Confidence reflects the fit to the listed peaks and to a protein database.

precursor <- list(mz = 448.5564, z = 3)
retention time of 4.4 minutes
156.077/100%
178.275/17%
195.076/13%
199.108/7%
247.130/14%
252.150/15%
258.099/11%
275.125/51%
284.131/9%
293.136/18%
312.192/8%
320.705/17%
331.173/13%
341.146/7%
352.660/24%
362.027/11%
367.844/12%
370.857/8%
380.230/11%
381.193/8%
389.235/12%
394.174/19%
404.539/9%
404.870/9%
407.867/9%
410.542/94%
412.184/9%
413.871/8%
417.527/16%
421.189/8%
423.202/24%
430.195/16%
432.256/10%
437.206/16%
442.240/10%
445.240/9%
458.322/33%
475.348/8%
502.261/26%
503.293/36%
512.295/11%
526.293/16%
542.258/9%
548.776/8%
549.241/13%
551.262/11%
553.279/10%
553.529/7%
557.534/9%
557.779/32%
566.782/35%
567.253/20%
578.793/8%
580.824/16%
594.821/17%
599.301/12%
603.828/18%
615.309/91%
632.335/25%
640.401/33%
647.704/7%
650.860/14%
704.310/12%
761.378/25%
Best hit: NPENKEEAERK
Match confidence: very high, 99%
Alternatives: none close
Calculated mass: 1342.6477 Da; Error: -0.2 ppm; Bond coverage: 8 of 10; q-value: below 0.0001; Measured neutral mass: 1342.647 Da; Order not shown by the fragments: E9-K11
Identified fragments:
156.077/100% = unassigned
178.275/17% = unassigned
195.076/13% = b2-NH3
199.108/7% = unassigned
247.130/14% = unassigned
252.150/15% = y4 2+
258.099/11% = unassigned
275.125/51% = unassigned
284.131/9% = unassigned
293.136/18% = unassigned
312.192/8% = unassigned
320.705/17% = unassigned
331.173/13% = unassigned
341.146/7% = b3
352.660/24% = unassigned
362.027/11% = unassigned
367.844/12% = unassigned
370.857/8% = unassigned
380.230/11% = unassigned
381.193/8% = y6 2+
389.235/12% = unassigned
394.174/19% = unassigned
404.539/9% = unassigned
404.870/9% = unassigned
407.867/9% = unassigned
410.542/94% = y10 3+
412.184/9% = b7-H2O 2+
413.871/8% = unassigned
417.527/16% = unassigned
421.189/8% = b7 2+
423.202/24% = unassigned
430.195/16% = unassigned
432.256/10% = y3
437.206/16% = unassigned
442.240/10% = unassigned
445.240/9% = y7 2+
458.322/33% = unassigned
475.348/8% = unassigned
502.261/26% = y8 2+
503.293/36% = y4
512.295/11% = unassigned
526.293/16% = unassigned
542.258/9% = unassigned
548.776/8% = unassigned
549.241/13% = unassigned
551.262/11% = unassigned
553.279/10% = unassigned
553.529/7% = unassigned
557.534/9% = unassigned
557.779/32% = y9-H2O 2+
566.782/35% = y9 2+
567.253/20% = unassigned
578.793/8% = unassigned
580.824/16% = unassigned
594.821/17% = unassigned
599.301/12% = unassigned
603.828/18% = unassigned
615.309/91% = y10 2+
632.335/25% = y5
640.401/33% = unassigned
647.704/7% = unassigned
650.860/14% = unassigned
704.310/12% = unassigned
761.378/25% = y6

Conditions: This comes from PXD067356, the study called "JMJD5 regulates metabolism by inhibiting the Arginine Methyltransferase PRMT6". Species in the dataset: Homo sapiens and Mus musculus. The sample: genotype: JMJD5 catalytically dead mutant. Proteolytic enzyme: trypsin. Instrument used: Orbitrap Fusion Lumos. Fragmentation used: HCD.